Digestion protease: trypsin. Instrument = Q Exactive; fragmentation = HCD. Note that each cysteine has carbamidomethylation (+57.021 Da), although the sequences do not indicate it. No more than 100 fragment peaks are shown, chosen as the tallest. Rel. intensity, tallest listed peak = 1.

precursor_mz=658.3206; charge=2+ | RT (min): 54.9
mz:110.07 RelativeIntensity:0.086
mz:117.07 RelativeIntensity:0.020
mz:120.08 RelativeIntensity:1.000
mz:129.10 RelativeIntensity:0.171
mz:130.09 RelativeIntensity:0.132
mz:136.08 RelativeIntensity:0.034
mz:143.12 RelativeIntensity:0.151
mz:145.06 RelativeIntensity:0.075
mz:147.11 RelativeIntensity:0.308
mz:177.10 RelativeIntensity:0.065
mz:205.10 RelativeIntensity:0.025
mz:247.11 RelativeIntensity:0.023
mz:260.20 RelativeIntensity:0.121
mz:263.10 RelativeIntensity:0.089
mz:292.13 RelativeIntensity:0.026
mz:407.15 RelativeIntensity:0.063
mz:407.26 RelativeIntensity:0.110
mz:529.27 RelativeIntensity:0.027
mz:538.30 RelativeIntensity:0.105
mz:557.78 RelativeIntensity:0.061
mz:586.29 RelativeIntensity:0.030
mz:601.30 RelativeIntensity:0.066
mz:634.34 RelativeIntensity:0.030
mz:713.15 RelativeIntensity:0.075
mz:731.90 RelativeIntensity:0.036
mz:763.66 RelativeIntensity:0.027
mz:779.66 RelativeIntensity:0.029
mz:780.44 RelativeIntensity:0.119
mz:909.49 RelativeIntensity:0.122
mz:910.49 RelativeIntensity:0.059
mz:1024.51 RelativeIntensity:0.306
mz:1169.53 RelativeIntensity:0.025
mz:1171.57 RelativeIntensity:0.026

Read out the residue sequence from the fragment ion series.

The precursor ion (m/z 658.3206, charge 2+) has a neutral mass of 1314.627 Da.

y ions, from the C-terminus, starting at water plus a proton (19.018):
y1 147.11: +128.09 = K
y2 260.20: +113.09 = L/I
y3 407.26: +147.06 = F
y4 538.30: +131.04 = M
y ion 780.44: +242.14 = a mass that would fit E + L/I, or K + N
y ion 909.49: +129.05 = E
y ion 1024.51: +115.02 = D
y ion 1171.57: +147.06 = F
Last y ion to MH+: 144.06 = a mass that would fit G + S

Start at 1.007 (a proton) and follow the b series from the N-terminus:
b2 145.06: +144.05 = a mass that would fit G + S
b3 292.13: +147.07 = F
b4 407.15: +115.02 = D
b ion 1169.53: +762.38 = an unread stretch
What is left from the last b ion to MH+ less water: 128.09 = K

Result: <gap 144.05>FDE<gap 242.14>MFLK, incomplete where a mass is shown. Leu and Ile weigh the same, so both are written L.

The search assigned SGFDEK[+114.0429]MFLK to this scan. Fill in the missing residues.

144.05 Da is SG, whose residues add up to 144.053.
242.14 Da is K[+114.0429], whose residues add up to 242.138.
Peptide mass: 1314.628 Da (calculated).

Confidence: very high, 99%
Explained peaks: [(117.07, "a2"), (120.08, "imm F"), (129.10, "y1-H2O"), (130.09, "y1-NH3"), (145.06, "b2"), (147.11, "y1"), (177.10, "internal GF-CO"), (205.10, "internal GF"), (260.20, "y2"), (263.10, "internal FD"), (292.13, "b3"), (407.15, "b4"), (407.26, "y3"), (538.30, "y4"), (586.29, "y8^2+"), (780.44, "y5"), (909.49, "y6"), (1024.51, "y7"), (1169.53, "b9"), (1171.57, "y8")]